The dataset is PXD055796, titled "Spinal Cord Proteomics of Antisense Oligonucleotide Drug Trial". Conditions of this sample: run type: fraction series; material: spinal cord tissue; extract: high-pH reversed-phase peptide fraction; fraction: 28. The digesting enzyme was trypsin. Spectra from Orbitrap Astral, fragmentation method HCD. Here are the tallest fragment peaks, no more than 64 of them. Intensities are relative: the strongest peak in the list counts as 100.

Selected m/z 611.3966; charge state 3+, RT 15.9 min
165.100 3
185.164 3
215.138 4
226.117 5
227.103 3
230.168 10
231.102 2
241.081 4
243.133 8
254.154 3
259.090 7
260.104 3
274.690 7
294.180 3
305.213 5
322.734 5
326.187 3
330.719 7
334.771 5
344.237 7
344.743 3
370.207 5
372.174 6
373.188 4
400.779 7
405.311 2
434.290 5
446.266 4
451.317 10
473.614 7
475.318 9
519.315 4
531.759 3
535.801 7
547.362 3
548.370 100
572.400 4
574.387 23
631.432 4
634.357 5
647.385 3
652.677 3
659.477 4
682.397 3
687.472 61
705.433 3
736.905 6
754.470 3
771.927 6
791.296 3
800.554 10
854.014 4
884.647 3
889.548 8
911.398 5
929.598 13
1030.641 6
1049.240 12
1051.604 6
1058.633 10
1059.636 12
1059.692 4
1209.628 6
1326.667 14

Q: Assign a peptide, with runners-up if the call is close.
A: (tmtpro)-GIVLLEELLPK(tmtpro)
Estimated confidence: 0.99
Alternatives: none in contention

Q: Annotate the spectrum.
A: 215.138 [internal LE-CO] | 241.081 [internal EE-H2O] | 243.133 [internal LE] | 259.090 [internal EE] | 274.690 [y(2)^2] | 305.213 [whole tag] | 372.174 [internal LEE] | 434.290 [y(1)-NH3] | 451.317 [y(1)] | 475.318 [b(2)] | 548.370 [y(2)] | 574.387 [b(3)] | 659.477 [a(4)] | 687.472 [b(4)] | 800.554 [b(5)] | 929.598 [b(6)] | 1030.641 [a(7)] | 1058.633 [b(7)] | 1059.636 [b(7) 13C]